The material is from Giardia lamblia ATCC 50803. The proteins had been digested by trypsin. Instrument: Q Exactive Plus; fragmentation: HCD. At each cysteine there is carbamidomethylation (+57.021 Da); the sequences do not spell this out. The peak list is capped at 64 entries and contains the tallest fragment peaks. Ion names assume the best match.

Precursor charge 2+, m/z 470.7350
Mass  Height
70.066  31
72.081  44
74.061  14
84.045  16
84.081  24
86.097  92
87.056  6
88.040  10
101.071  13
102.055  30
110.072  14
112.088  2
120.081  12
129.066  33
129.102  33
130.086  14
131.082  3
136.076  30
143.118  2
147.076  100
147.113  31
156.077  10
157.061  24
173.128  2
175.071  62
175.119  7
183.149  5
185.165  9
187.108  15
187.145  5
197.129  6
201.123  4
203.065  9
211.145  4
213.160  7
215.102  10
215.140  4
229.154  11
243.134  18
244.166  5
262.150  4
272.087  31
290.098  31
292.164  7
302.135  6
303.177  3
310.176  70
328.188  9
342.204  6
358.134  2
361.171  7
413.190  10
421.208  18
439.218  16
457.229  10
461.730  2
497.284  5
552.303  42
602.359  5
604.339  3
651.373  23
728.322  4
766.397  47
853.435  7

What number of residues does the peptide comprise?
A total of 8 residues.

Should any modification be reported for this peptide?
No, none to report.

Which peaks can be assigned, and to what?
147.113 [y(1) +K]; 310.176 [y(2) +Y]; 439.218 [y(3) +E]; 552.303 [y(4) +L]; 651.373 [y(5) +V]; 766.397 [y(6) +D]; 853.435 [y(7) +S]; 175.071 [b(2) +SS]; 290.098 [b(3) +D]; 129.102 [y(1)-H2O]; 130.086 [y(1)-NH3]; 292.164 [y(2)-H2O]; 421.208 [y(3)-H2O]; 157.061 [b(2)-H2O]; 272.087 [b(3)-H2O]; 147.076 [a(2)]; 461.730 [prec-H2O++]; 185.165 [int. VL-CO]; 187.108 [int. DV-CO]; 203.065 [int. SD]; 213.160 [int. VL]; 215.102 [int. DV]; 215.140 [int. LE-CO]; 243.134 [int. LE]; 302.135 [int. SDV]; 328.188 [int. DVL]; 342.204 [int. VLE]; 457.229 [int. DVLE]; 72.081 [imm. V]; 84.045 [imm. E-H2O]; 84.081 [imm. K-NH3]; 86.097 [imm. L/I]; 88.040 [imm. D]; 102.055 [imm. E]; 136.076 [imm. Y]

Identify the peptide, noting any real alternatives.
SSDVLEYK - 0.99

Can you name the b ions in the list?
b2 and b3.